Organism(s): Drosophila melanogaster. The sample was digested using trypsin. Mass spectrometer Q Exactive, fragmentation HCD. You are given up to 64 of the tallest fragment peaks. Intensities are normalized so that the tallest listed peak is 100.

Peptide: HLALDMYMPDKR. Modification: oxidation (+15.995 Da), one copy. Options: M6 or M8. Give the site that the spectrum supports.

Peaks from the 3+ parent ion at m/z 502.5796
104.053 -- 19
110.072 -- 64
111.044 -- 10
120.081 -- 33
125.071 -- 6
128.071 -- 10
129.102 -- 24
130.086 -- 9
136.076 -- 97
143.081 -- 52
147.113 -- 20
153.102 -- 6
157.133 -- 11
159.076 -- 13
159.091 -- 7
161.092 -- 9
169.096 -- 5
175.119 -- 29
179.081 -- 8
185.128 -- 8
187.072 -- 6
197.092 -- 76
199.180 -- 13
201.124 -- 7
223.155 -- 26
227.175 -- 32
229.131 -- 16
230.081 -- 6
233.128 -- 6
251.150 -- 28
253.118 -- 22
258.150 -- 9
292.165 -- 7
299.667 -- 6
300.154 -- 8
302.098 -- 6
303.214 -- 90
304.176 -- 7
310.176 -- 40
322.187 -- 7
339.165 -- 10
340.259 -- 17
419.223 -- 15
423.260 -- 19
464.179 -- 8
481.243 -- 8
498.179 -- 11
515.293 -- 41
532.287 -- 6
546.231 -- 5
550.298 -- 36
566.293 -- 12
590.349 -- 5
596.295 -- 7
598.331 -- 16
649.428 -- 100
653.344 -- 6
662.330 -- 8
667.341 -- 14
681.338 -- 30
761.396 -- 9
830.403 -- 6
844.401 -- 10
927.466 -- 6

Putting the modification on M8 matches y5 at 662.330, b6 at 681.338 and b7 at 844.401; putting it on M6 does not. Position of the modification: M8. Written out: HLALDMYM[Oxidation]PDKR.

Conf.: 0.99
Marked peaks:
ion	m/z
immonium Y	136.076
y2	303.214
immonium H	110.072
y4	515.293
b5	550.298
b6	681.338
y1	175.119
b2	251.150
a2	223.155
immonium M	104.053
y5-CH4SO	598.331
internal LA-CO	157.133
b7	844.401
y4^2+	258.150
y6-CH4SO	761.396
internal LA	185.128
y5	662.330
internal ALD	300.154
p-CH4SO^3+	481.243
b3	322.187
b3-H2O	304.176
b5-H2O	532.287
a6	653.344